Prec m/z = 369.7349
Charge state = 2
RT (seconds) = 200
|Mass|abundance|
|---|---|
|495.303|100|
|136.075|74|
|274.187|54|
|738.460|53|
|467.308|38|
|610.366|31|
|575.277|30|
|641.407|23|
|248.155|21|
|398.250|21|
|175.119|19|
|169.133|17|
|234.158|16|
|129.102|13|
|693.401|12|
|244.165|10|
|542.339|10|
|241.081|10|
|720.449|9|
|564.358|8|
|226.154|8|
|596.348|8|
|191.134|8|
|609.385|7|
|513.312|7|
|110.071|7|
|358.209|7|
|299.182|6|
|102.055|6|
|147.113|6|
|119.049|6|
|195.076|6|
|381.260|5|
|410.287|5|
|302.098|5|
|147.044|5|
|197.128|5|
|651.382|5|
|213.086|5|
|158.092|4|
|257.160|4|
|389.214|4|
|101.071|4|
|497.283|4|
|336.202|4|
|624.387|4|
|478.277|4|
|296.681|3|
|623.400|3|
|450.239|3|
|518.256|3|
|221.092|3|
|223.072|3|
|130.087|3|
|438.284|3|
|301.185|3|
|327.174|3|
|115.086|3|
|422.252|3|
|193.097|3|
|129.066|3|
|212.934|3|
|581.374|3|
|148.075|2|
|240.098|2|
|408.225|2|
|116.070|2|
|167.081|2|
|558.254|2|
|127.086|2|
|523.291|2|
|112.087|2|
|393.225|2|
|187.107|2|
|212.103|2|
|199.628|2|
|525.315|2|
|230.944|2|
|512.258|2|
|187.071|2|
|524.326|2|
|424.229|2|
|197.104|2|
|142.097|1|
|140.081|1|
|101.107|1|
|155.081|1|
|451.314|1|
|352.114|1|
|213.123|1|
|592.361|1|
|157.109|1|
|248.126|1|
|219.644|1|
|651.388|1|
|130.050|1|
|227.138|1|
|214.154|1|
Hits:
* PRLAGPK, probability 0.35
* RLPAGPK, probability 0.05
More than one peptide fits the precursor and some of the fragments.
Peak labels (best match):
101.107: K immonium
112.087: R-NH3 immonium
129.102: y1-H2O
130.087: y1-NH3
147.113: y1
219.644: b4++
226.154: y2-H2O
227.138: y2-NH3
244.165: y2
248.155: b5++
296.681: b6++
301.185: y3
398.250: internal RLAG
410.287: a4
438.284: b4
467.308: a5
478.277: b5-NH3
495.303: b5
564.358: a6
592.361: b6
624.387: y6-NH3
641.407: y6
738.460: parent

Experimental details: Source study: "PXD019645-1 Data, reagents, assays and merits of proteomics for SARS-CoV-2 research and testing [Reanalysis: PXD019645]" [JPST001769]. Cleavage enzyme: trypsin. Source instrument: Orbitrap Fusion Lumos.